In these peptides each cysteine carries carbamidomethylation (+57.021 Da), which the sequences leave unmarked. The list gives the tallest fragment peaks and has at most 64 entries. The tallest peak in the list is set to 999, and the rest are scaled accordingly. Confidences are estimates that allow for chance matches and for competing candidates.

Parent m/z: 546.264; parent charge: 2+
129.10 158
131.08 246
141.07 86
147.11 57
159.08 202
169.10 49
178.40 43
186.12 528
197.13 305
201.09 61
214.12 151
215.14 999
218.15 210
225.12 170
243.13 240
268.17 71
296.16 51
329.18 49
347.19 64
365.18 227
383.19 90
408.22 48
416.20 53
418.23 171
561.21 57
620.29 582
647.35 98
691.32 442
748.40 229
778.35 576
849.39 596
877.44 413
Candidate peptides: {"ELASASDAEAK": "very strong"}
Modifications: none
Monoisotopic mass: 1090.5142 Da
Bonds covered: 8 of 10
Residues the ladder does not order: E1-L2, S6-D7
Fragment ions: 147.11 [y1 +K], 218.15 [y2 +A], 347.19 [y3 +E], 418.23 [y4 +A], 620.29 [y6 +SD], 691.32 [y7 +A], 778.35 [y8 +S], 849.39 [y9 +A], 243.13 [b2 +EL], 129.10 [y1-H2O], 329.18 [y3-H2O], 416.20 [y9-H2O++], 225.12 [b2-H2O], 296.16 [b3-H2O], 383.19 [b4-H2O], 215.14 [a2], 131.08 [int(AS-CO)], 141.07 [int(AS-H2O)], 159.08 [int(AS)], 201.09 [int(AE)]

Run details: The proteins packaged in purified particles of medusavirus, a large DNA virus from hot spring water that infects Acanthamoeba, were identified. A single shotgun proteomics run of the purified virions was acquired. The proteins were cleaved with trypsin. The instrument in this experiment was Q Exactive Plus.